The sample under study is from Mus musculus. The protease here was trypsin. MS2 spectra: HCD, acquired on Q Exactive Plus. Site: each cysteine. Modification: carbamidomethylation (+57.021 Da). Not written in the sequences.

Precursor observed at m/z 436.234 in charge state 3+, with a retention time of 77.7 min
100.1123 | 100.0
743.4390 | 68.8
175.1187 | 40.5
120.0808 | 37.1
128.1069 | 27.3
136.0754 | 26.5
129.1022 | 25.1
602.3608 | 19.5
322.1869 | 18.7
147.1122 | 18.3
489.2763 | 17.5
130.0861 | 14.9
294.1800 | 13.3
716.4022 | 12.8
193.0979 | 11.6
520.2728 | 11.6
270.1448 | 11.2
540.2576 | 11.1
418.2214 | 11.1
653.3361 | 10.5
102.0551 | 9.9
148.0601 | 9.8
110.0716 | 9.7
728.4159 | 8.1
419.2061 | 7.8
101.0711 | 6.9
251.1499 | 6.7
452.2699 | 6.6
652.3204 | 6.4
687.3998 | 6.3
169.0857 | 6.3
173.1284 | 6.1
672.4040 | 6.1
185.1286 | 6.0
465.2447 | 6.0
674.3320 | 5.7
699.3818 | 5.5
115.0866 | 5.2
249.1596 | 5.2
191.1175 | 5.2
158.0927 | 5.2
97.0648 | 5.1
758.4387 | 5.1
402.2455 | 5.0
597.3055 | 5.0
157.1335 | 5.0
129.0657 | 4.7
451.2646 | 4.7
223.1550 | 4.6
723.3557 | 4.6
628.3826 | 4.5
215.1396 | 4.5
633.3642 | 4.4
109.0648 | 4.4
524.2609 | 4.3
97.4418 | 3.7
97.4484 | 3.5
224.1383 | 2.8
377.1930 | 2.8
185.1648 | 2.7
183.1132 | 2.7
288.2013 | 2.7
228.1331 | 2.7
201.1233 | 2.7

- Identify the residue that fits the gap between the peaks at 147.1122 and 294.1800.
  The spacing of 147.0678 matches phenylalanine (F), whose residue mass is 147.0684.

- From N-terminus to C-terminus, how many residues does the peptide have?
  11 amino acid residues.

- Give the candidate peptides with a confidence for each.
  ISDTEKLPEFK, very high

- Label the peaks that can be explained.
  y1 +K at 147.1122 | y2 +F at 294.1800 | y4 +PE at 520.2728 | y5 +L at 633.3642 | y10^2+ at 597.3055 | b2 +IS at 201.1233 | b6 at 674.3320 | y1-H2O at 129.1022 | y1-NH3 at 130.0861 | y6-H2O at 743.4390 | b2-H2O at 183.1132 | a2 at 173.1284 | Imm-E at 102.0551 | Imm-F at 120.0808

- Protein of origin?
  Phosphorylase b kinase regulatory subunit beta (Phkb, Q7TSH2), residues 665 to 675.